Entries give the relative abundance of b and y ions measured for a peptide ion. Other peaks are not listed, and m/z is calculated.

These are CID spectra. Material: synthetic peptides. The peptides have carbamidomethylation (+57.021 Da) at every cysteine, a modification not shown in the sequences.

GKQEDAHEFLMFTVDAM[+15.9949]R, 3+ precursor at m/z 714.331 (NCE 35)
222.116 [1] <b4²⁺>
279.630 [3] <b5²⁺>
304.147 [3] <y5²⁺>
314.182 [8] <b3>
315.148 [7] <b6²⁺>
322.154 [5] <y2>
393.191 [15] <y3>
428.205 [10] <y7²⁺>
443.225 [15] <b4>
448.199 [11] <b8²⁺>
493.725 [11] <y8²⁺>
508.218 [39] <y4>
521.733 [14] <b9²⁺>
550.267 [15] <y9²⁺>
558.252 [21] <b5>
578.275 [62] <b10²⁺>
607.287 [50] <y5>
623.802 [7] <y10²⁺>
629.289 [46] <b6>
643.795 [71] <b11²⁺>
688.323 [28] <y11²⁺>
708.334 [100] <y6>
717.330 [2] <b12²⁺>
756.852 [21] <y12²⁺>
766.348 [11] <b7>
767.853 [33] <b13²⁺>
792.371 [21] <y13²⁺>
817.388 [18] <b14²⁺>
855.403 [75] <y7>
874.901 [15] <b15²⁺>
895.390 [13] <b8>
910.420 [39] <b16²⁺>
914.406 [15] <y15²⁺>
978.435 [19] <y16²⁺>
983.937 [31] <b17²⁺>
986.443 [40] <y8>
1042.459 [15] <b9>
1042.482 [15] <y17²⁺>
1099.527 [12] <y9>
1155.543 [14] <b10>
1246.596 [4] <y10>
1286.583 [11] <b11>
1375.638 [1] <y11>
1433.652 [2] <b12>
1583.734 [1] <y13>

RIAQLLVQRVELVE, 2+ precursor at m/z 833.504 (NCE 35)
247.129 [1] <y2>
270.192 [1] <b2>
341.230 [2] <b3>
360.213 [1] <y3>
397.766 [1] <b7²⁺>
461.795 [2] <b8²⁺>
469.288 [5] <b4>
486.280 [1] <y8²⁺>
489.255 [1] <y4>
539.846 [22] <b9²⁺>
582.372 [8] <b5>
589.380 [9] <b10²⁺>
599.364 [1] <y10²⁺>
653.901 [100] <b11²⁺>
663.393 [2] <y11²⁺>
695.456 [21] <b6>
710.443 [49] <b12²⁺>
744.425 [6] <y6>
755.454 [1] <y13²⁺>
759.978 [54] <b13²⁺>
794.525 [30] <b7>
872.484 [4] <y7>
922.583 [16] <b8>
971.552 [9] <y8>
1078.684 [1] <b9>
1084.636 [11] <y9>
1177.753 [1] <b10>
1197.720 [7] <y10>
1306.795 [1] <b11>
1325.779 [3] <y11>
1396.816 [12] <y12>
1419.879 [1] <b12>
1509.900 [11] <y13>
1518.948 [1] <b13>

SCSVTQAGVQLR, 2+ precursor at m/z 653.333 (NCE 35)
248.070 [13] <b2>
288.203 [18] <y2>
322.198 [4] <y6²⁺>
335.102 [6] <b3>
386.227 [5] <y7²⁺>
416.262 [80] <y3>
434.170 [9] <b4>
436.751 [4] <y8²⁺>
486.285 [10] <y9²⁺>
515.330 [17] <y4>
535.218 [8] <b5>
572.352 [64] <y5>
609.817 [17] <y11²⁺>
643.389 [100] <y6>
663.277 [7] <b6>
734.314 [21] <b7>
771.447 [27] <y7>
791.335 [14] <b8>
872.495 [99] <y8>
890.404 [38] <b9>
971.563 [13] <y9>
1018.462 [11] <b10>
1058.595 [29] <y10>
1131.546 [24] <b11>
1218.626 [2] <y11>

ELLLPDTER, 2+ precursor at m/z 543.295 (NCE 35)
175.119 [8] <y1>
243.134 [11] <b2>
304.162 [3] <y2>
309.148 [2] <y5²⁺>
356.218 [9] <b3>
365.690 [2] <y6²⁺>
405.209 [2] <y3>
469.302 [20] <b4>
478.774 [23] <y8²⁺>
520.236 [29] <y4>
566.355 [1] <b5>
617.289 [100] <y5>
681.382 [2] <b6>
730.373 [17] <y6>
782.429 [2] <b7>
843.457 [15] <y7>
911.472 [15] <b8>
956.541 [4] <y8>

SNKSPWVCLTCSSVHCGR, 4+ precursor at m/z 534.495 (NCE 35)
175.119 [2] <y1>
177.082 [1] <y4³⁺>
196.589 [1] <y3²⁺>
202.082 [2] <b2>
209.108 [1] <b4²⁺>
210.104 [1] <y5³⁺>
232.140 [2] <y2>
239.115 [1] <y6³⁺>
265.119 [1] <y4²⁺>
268.126 [1] <y7³⁺>
314.653 [1] <y5²⁺>
321.469 [1] <y8³⁺>
330.177 [2] <b3>
350.674 [9] <b6²⁺>
355.152 [4] <y9³⁺>
358.169 [1] <y6²⁺>
392.171 [7] <y3>
392.846 [8] <y10³⁺>
400.208 [30] <b7²⁺>
401.685 [5] <y7²⁺>
417.209 [5] <b4>
446.190 [44] <y11³⁺>
479.213 [24] <y12³⁺>
480.224 [19] <b8²⁺>
481.700 [11] <y8²⁺>
514.262 [9] <b5>
529.230 [7] <y4>
541.239 [1] <y13³⁺>
573.590 [5] <y14³⁺>
587.290 [5] <b10²⁺>
588.766 [35] <y10²⁺>
602.601 [13] <y15³⁺>
628.298 [4] <y5>
635.280 [1] <b16³⁺>
645.299 [24] <y16³⁺>
654.287 [3] <b17³⁺>
667.305 [3] <b11²⁺>
668.781 [100] <y11²⁺>
683.313 [5] <y17³⁺>
700.341 [14] <b6>
710.821 [2] <b12²⁺>
715.330 [3] <y6>
718.316 [18] <y12²⁺>
754.337 [1] <b13²⁺>
799.410 [10] <b7>
802.362 [5] <y7>
811.355 [1] <y13²⁺>
872.401 [1] <b15²⁺>
952.416 [1] <b16²⁺>
959.440 [1] <b8>
962.393 [1] <y8>
967.445 [1] <y16²⁺>
1024.467 [1] <y17²⁺>
1063.441 [1] <y9>
1072.524 [1] <b9>
1173.572 [1] <b10>
1176.525 [1] <y10>

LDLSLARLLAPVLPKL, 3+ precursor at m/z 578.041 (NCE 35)
229.118 [5] <b2>
260.197 [1] <y2>
285.205 [1] <y5²⁺>
333.731 [70] <y6²⁺>
342.202 [4] <b3>
357.250 [11] <y3>
369.250 [20] <y7²⁺>
385.232 [3] <b7²⁺>
429.234 [3] <b4>
441.774 [14] <b8²⁺>
470.334 [8] <y4>
482.334 [1] <y9²⁺>
498.316 [28] <b9²⁺>
533.835 [100] <b10²⁺>
542.318 [8] <b5>
560.384 [6] <y10²⁺>
569.402 [6] <y5>
582.361 [1] <b11²⁺>
595.903 [21] <y11²⁺>
613.356 [1] <b6>
631.895 [5] <b12²⁺>
652.445 [12] <y12²⁺>
666.455 [93] <y6>
688.437 [11] <b13²⁺>
695.961 [34] <y13²⁺>
736.964 [1] <b14²⁺>
737.492 [41] <y7>
752.503 [55] <y14²⁺>
769.457 [2] <b7>
801.011 [2] <b15²⁺>
810.016 [11] <y15²⁺>
850.576 [3] <y8>
882.541 [9] <b8>
963.660 [2] <y9>
995.625 [11] <b9>
1066.662 [26] <b10>
1262.783 [1] <b12>

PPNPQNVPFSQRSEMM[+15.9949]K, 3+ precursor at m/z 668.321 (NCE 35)
195.113 [1] <b2>
213.098 [1] <y3²⁺>
294.148 [3] <y2>
309.156 [13] <b3>
399.186 [1] <y6²⁺>
406.208 [1] <b4>
425.189 [9] <y3>
463.215 [1] <y7²⁺>
506.731 [4] <y8²⁺>
534.267 [5] <b5>
554.231 [2] <y4>
580.265 [2] <y9²⁺>
628.792 [38] <y10²⁺>
641.263 [34] <y5>
648.310 [64] <b6>
678.326 [4] <y11²⁺>
681.849 [7] <b12²⁺>
725.365 [4] <b13²⁺>
735.347 [14] <y12²⁺>
747.378 [21] <b7>
789.887 [53] <b14²⁺>
797.364 [2] <y6>
799.377 [7] <y13²⁺>
847.903 [100] <y14²⁺>
855.407 [26] <b15²⁺>
904.925 [21] <y15²⁺>
925.423 [1] <y7>
928.925 [34] <b16²⁺>
953.451 [18] <y16²⁺>
991.500 [2] <b9>
1012.455 [4] <y8>
1078.532 [2] <b10>
1159.523 [2] <y9>
1206.590 [1] <b11>
1256.576 [10] <y10>
1355.645 [1] <y11>
1362.691 [1] <b12>
1469.688 [1] <y12>
1597.746 [1] <y13>

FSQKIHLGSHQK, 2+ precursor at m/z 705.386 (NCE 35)
235.108 [2] <b2>
275.171 [5] <y2>
335.188 [2] <y6²⁺>
363.166 [5] <b3>
371.206 [2] <b6²⁺>
403.717 [1] <y7²⁺>
412.230 [8] <y3>
456.259 [3] <b8²⁺>
460.259 [2] <y8²⁺>
491.261 [14] <b4>
499.262 [9] <y4>
524.307 [9] <y9²⁺>
556.284 [49] <y5>
568.304 [12] <b10²⁺>
588.336 [10] <y10²⁺>
604.345 [49] <b5>
632.333 [65] <b11²⁺>
669.368 [46] <y6>
741.404 [25] <b6>
806.427 [100] <y7>
854.488 [41] <b7>
911.510 [10] <b8>
919.511 [56] <y8>
998.542 [9] <b9>
1047.606 [19] <y9>
1135.601 [22] <b10>
1175.664 [2] <y10>
1262.696 [1] <y11>
1263.659 [4] <b11>

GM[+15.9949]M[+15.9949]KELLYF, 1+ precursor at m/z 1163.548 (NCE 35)
329.150 [1] <y2>
352.100 [1] <b3>
442.234 [1] <y3>
480.194 [2] <b4>
555.318 [1] <y4>
609.237 [7] <b5>
684.360 [1] <y5>
722.321 [14] <b6>
812.455 [3] <y6>
835.405 [63] <b7>
959.491 [3] <y7>
998.469 [100] <b8>
1106.526 [1] <y8>

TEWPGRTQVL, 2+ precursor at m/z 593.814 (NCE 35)
231.098 [13] <b2>
231.170 [13] <y2>
359.229 [1] <y3>
364.180 [1] <b6²⁺>
385.730 [3] <y7²⁺>
414.704 [1] <b7²⁺>
417.177 [30] <b3>
460.277 [4] <y4>
478.733 [100] <b8²⁺>
478.769 [100] <y8²⁺>
514.230 [11] <b4>
528.267 [69] <b9²⁺>
543.291 [1] <y9²⁺>
571.251 [4] <b5>
616.378 [1] <y5>
673.399 [3] <y6>
727.352 [4] <b6>
770.452 [79] <y7>
828.400 [2] <b7>
956.458 [19] <b8>
956.531 [19] <y8>
1055.527 [1] <b9>